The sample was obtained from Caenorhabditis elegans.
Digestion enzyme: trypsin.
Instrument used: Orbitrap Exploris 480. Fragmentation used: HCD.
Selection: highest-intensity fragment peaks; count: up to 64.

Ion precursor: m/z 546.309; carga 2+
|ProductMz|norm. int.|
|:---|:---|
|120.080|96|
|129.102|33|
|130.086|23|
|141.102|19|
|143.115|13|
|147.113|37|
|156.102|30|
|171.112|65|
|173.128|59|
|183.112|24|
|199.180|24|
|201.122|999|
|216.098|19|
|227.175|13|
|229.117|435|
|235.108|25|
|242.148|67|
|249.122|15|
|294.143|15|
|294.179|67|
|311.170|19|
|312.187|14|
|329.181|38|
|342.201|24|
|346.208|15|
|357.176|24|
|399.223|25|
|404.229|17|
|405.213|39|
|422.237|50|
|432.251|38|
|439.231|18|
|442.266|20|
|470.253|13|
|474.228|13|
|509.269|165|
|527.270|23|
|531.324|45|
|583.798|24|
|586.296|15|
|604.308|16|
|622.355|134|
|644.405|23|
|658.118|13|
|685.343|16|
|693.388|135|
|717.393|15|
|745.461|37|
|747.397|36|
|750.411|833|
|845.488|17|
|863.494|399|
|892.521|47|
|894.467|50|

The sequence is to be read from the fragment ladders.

Converting the precursor at m/z 546.309 (2+) to neutral mass gives 1090.603 Da.

y series, C-terminal residue first, counted from water plus a proton (19.018):
y1 147.113: +128.095 = K
y2 294.179: +147.066 = F
y3 422.237: +128.058 = Q
y4 509.269: +87.032 = S
y5 622.355: +113.086 = L/I
y6 693.388: +71.033 = A
y7 750.411: +57.023 = G
y8 863.494: +113.083 = L/I
Between the last y ion and the whole peptide (MH+): 228.12 = a gap that could be D + L/I, or E + V

b ions in order from the N-terminus, measured from a proton (1.007):
b2 229.117: +228.110 = a gap that could be D + L/I, or E + V, or M + P
b3 342.201: +113.084 = L/I
b4 399.223: +57.022 = G

Reading, N- to C-terminus: [gap 228.110]LGALSQFK (unresolved stretches are given as masses). I and L are not distinguished.

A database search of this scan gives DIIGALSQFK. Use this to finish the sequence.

The gap of 228.110 is DI, calculated 228.111.
Its calculated mass is 1090.602 Da, and the precursor gives 1090.603.

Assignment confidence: 99%
Interpreted peaks: 120.080 [imm. F], 129.102 [y1-H2O], 130.086 [y1-NH3], 147.113 [y1], 171.112 [IG internal], 199.180 [II-CO internal], 201.122 [a2], 216.098 [SQ internal], 227.175 [II internal], 229.117 [b2], 242.148 [IGA internal], 294.179 [y2], 311.170 [LSQ-H2O internal], 329.181 [LSQ internal], 342.201 [b3], 399.223 [b4], 404.229 [y3-H2O], 405.213 [y3-NH3], 422.237 [y3], 432.251 [y8^2+], 509.269 [y4], 622.355 [y5], 693.388 [y6], 750.411 [y7], 845.488 [y8-H2O], 863.494 [y8]